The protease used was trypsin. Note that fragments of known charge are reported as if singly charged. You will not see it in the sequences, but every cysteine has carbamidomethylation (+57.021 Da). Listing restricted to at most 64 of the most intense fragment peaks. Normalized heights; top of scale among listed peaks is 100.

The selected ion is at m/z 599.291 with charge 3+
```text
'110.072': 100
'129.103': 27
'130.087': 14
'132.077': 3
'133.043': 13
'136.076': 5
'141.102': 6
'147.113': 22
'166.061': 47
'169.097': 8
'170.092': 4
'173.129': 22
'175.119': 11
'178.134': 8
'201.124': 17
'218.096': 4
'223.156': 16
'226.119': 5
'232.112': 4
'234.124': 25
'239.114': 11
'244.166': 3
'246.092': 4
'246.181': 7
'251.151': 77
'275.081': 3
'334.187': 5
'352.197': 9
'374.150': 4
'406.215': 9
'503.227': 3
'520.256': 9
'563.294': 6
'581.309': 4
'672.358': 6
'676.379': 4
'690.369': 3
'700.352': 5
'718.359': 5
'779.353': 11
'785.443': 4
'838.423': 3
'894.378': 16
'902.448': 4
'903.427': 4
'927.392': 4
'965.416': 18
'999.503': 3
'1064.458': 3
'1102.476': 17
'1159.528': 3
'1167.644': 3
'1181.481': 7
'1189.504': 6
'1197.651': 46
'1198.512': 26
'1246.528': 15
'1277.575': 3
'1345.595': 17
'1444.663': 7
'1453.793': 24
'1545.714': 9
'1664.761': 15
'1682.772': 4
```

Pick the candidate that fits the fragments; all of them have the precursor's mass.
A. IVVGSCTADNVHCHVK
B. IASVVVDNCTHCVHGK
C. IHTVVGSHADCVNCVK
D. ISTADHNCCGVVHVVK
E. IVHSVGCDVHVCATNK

C
b and y ions with a match: 4 for A, 2 for B, 16 for C, 5 for D and 2 for E.

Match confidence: 99%
Fragment annotation: 110.072 = imm(H) | 129.103 = y1-H2O | 130.087 = y1-NH3 | 133.043 = imm(C(cam)) | 147.113 = y1 | 173.129 = int(TV-CO) | 201.124 = int(TV) | 223.156 = a2 | 239.114 = int(HT) | 246.181 = y2 | 251.151 = b2 | 275.081 = int(NC) | 334.187 = b3-H2O | 352.197 = b3 | 374.150 = int(CVN) | 406.215 = y3 | 503.227 = y4-NH3 | 520.256 = y4 | 676.379 = b7-H2O | 779.353 = y6 | 894.378 = y7 | 965.416 = y8 | 999.503 = b10-H2O | 1102.476 = y9 | 1159.528 = b11-H2O | 1189.504 = y10 | 1246.528 = y11 | 1345.595 = y12 | 1444.663 = y13 | 1545.714 = y14 | 1664.761 = y15-H2O | 1682.772 = y15